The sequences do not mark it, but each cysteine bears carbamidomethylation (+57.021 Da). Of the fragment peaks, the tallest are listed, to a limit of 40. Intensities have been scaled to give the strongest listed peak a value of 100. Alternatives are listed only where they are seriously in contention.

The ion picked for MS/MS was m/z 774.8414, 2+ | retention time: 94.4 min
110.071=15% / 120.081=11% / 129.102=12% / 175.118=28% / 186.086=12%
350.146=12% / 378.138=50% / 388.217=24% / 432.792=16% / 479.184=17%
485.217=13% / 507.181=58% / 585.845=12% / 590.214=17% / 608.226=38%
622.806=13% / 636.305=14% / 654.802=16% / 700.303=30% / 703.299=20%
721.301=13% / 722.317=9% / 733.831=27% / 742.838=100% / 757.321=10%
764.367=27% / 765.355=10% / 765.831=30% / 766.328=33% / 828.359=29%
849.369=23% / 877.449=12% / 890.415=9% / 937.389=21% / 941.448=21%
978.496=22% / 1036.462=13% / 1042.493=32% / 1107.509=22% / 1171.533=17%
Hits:
1. (pyro)-QEHETLQSQYM(ox)R | 99%
Elemental formula: C64H97N19O24S; Calculated mass: 1547.6675 Da; Residues whose order the peaks leave open: Q1-E2, S8-Q9, Y10-M11
Peak identities:
- 110.071: imm. H
- 175.118: y1
- 350.146: a3
- 378.138: b3
- 479.184: a4
- 485.217: y3
- 507.181: b4
- 590.214: b5-H2O
- 608.226: b5
- 636.305: y5-CH4SO
- 654.802: y10 2+
- 700.303: y5
- 703.299: b6-H2O
- 742.838: precursor-CH4SO 2+
- 764.367: y6-CH4SO
- 765.831: precursor-H2O 2+
- 766.328: precursor-NH3 2+
- 828.359: y6
- 849.369: b7
- 877.449: y7-CH4SO
- 941.448: y7
- 978.496: y8-CH4SO
- 1042.493: y8
- 1171.533: y9

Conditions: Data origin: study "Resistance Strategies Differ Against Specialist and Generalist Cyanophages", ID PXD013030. Sample conditions: organism: Synechococcus; treatment: cyanophage infection. The protease used was trypsin. The measurements used Q Exactive as the mass spectrometer and HCD for fragmentation.